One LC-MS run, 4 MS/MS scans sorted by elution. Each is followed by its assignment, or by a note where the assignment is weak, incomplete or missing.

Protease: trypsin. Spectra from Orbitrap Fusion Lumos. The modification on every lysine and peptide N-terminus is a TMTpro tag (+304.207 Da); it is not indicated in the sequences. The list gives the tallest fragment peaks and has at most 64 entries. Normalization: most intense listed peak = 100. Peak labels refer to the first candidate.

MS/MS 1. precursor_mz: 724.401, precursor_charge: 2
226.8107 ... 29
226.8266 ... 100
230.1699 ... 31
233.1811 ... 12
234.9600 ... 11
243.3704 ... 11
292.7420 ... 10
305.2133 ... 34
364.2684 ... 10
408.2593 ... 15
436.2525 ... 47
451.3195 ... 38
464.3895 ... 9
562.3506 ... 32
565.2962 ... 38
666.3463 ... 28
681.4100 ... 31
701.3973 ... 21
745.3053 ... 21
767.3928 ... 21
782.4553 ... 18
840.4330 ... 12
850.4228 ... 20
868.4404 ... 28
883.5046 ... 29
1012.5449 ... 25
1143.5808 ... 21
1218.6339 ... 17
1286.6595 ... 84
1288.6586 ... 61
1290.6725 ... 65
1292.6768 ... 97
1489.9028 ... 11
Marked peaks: b1 436.2525 | y1 451.3195 | cleaved tag 305.2133 | y2-18 562.3506 | y3 681.4100 | b5 868.4404 | y6 1012.5449 | b4 767.3928 | b5-18 850.4228 | a1 408.2593
Sequences that fit:
1. MTTETEK [long shot]
2. MTETTEK [long shot]
Neutral mass: 1446.787 Da

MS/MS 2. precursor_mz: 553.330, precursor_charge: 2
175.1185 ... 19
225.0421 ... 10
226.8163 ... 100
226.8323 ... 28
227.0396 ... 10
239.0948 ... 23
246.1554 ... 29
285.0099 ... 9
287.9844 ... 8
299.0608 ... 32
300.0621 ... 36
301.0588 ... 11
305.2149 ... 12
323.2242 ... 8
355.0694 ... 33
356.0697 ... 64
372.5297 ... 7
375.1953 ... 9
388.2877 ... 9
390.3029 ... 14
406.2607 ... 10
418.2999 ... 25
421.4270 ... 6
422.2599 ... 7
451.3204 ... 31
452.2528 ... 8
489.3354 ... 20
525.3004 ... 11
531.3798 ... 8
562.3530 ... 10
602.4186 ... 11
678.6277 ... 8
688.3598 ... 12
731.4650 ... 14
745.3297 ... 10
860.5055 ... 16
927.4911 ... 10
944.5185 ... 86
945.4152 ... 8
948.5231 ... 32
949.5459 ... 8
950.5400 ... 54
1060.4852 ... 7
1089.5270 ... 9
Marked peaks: y2 246.1554 | b1 418.2999 | b2 489.3354 | y1 175.1185 | b5 860.5055 | a1 390.3029 | b4 731.4650 | y6 688.3598 | cleaved tag 305.2149 | y3 375.1953
Sequences that fit:
1. IAELEAR [likely]
Neutral mass: 1104.645 Da

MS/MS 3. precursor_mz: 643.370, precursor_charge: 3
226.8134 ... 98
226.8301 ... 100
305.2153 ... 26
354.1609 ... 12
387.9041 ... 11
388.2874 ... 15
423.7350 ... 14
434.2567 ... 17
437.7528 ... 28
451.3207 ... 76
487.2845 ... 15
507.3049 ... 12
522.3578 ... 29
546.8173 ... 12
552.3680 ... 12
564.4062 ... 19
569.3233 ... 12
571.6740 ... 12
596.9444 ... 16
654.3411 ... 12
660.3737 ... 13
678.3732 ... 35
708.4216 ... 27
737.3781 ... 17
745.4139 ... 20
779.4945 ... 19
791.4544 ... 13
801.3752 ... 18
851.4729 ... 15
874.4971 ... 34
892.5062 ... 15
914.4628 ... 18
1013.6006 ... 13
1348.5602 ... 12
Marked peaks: y1 451.3207 | b4 678.3732 | b6-18 874.4971 | y2 522.3578 | y4 708.4216 | cleaved tag 305.2153 | b6 892.5062 | b5 791.4544 | y9(2+) 569.3233
Sequences that fit:
1. TGNTITVTGAGEAK [very likely]
Backbone bonds with an ion: 6 of 13 | Neutral mass: 1927.088 Da

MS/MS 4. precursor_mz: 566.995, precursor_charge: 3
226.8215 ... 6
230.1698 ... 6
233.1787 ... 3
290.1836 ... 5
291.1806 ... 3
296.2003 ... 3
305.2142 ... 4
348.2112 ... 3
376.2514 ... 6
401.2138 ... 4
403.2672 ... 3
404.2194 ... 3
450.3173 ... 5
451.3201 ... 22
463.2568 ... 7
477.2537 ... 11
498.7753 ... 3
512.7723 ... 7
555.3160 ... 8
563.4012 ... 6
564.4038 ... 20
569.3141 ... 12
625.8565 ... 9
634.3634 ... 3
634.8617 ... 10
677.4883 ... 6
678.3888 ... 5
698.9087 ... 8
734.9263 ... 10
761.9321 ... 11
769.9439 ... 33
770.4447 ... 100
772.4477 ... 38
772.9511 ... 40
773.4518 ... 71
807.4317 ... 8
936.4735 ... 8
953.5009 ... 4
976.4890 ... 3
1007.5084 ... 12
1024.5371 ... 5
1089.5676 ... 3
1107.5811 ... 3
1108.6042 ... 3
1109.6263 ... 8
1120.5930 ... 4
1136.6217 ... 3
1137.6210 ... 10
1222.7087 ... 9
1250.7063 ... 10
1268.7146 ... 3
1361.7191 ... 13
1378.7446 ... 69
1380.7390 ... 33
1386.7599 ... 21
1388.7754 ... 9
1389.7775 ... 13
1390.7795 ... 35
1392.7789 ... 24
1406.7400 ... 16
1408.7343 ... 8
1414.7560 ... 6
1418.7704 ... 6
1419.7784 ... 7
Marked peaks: no assignments
Sequences that fit: unknown
Neutral mass: 1697.963 Da